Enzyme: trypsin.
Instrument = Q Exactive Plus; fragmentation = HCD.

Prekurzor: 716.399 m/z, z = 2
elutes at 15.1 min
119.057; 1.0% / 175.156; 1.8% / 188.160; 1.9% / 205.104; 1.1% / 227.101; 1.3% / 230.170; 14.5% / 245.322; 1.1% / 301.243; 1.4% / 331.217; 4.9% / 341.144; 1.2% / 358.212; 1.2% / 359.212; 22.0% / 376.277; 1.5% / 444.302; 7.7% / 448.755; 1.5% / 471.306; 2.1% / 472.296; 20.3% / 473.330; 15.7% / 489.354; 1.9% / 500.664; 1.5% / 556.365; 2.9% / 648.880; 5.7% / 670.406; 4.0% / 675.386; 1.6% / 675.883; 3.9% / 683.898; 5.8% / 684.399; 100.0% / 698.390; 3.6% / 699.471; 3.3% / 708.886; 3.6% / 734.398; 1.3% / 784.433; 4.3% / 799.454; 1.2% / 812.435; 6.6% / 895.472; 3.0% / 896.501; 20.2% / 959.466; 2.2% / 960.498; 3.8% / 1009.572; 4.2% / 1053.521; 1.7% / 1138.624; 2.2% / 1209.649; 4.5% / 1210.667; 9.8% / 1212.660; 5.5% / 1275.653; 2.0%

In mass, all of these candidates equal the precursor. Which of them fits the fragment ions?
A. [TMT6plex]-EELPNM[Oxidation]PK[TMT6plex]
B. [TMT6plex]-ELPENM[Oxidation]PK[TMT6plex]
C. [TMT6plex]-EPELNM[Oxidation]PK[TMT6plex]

Option: B; peptide: [TMT6plex]-ELPENM[Oxidation]PK[TMT6plex].

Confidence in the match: 0.99
Matched peaks: 684.399 = p-64(2+); 359.212 = b_1; 472.296 = b_2; 896.501 = y_6-64; 473.330 = y_2; 230.170 = cleaved tag; 444.302 = a_2; 812.435 = b_5; 331.217 = a_1; 784.433 = a_5; 670.406 = y_4-64; 960.498 = y_6; 698.390 = b_4; 895.472 = b_6-64; 556.365 = y_3-64; 959.466 = b_6; 376.277 = y_1; 734.398 = y_4; 799.454 = y_5-64; 341.144 = int PEN